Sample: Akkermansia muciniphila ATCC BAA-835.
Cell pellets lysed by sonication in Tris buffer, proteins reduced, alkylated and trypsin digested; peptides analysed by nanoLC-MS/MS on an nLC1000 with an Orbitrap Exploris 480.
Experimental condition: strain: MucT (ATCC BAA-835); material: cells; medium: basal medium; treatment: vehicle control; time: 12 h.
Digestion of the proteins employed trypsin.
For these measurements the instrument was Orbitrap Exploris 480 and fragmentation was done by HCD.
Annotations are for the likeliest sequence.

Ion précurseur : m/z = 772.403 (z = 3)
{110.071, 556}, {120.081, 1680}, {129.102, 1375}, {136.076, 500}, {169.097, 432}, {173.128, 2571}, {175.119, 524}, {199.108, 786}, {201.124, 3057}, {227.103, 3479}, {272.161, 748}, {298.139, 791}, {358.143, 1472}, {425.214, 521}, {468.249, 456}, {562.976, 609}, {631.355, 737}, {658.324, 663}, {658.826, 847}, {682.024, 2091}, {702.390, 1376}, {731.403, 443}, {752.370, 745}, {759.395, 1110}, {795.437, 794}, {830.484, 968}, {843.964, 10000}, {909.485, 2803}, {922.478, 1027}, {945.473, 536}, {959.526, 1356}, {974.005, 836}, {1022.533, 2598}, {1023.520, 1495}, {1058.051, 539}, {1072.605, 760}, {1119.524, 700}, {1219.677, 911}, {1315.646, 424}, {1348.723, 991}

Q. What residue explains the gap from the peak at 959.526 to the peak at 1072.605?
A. That is a gap of 113.079, so it matches leucine or isoleucine (L/I) (residue mass 113.084).

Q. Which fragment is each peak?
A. y1+ at 175.119 | y6+ at 631.355 | y7+ at 702.390 | y8+ at 830.484 | y9+ at 959.526 | y10+ at 1072.605 | y11+ at 1219.677 | y12+ at 1348.723 | y13++ at 731.403 | y15++ at 795.437 | y16++ at 843.964 | y17++ at 909.485 | y18++ at 974.005 | y19++ at 1022.533 | y19+++ at 682.024 | y20++ at 1058.051 | b2+ at 201.124 | b3+ at 272.161 | a2+ at 173.128 | internal AP at 169.097 | internal PE-CO at 199.108 | internal PE at 227.103 | internal APE at 298.139 | internal PEM at 358.143 | internal PGAIE at 468.249 | imm F at 120.081

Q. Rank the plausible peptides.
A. SLAPEMPGAIEFIEKATANGIR (0.90)